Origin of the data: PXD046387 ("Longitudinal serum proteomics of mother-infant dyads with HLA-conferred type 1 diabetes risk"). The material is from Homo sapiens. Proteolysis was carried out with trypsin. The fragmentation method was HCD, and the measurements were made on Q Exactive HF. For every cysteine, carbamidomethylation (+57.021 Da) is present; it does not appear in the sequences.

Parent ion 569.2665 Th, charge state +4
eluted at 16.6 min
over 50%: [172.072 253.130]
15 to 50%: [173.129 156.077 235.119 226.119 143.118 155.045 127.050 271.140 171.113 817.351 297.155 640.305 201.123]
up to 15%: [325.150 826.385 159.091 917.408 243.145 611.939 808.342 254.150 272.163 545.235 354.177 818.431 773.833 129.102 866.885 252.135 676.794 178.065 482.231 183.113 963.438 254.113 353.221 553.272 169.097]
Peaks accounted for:
y1	156.077
y2	253.130
y3	354.177
y4	482.231
y5	553.272
y6	640.305
y7	826.385
y8	963.438
y11(2+)	676.794
y13(2+)	773.833
y14(2+)	817.351
y14(3+)	545.235
y15(2+)	866.885
y16(2+)	917.408
y16(3+)	611.939
b2	172.072
b3	271.140
y2-18	235.119
y14-18(2+)	808.342
b2-17	155.045
b3-17	254.113
b4-17	325.150
a3	243.145
internal VA-28	143.118
internal VA	171.113
internal VT-28	173.129
internal VT-18	183.113
internal VT	201.123
imm. W	159.091
Ranked matches:
1. GNVAVTVSGHTCQHWSAQTPH, probability 99%
Modifications: only the fixed ones
Molecular formula: C96H144N32O31S
Monoisotopic mass: 2273.0396 Da
Mass error: -1.2 ppm
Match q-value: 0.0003
Peptide ends: one end was not made by the enzyme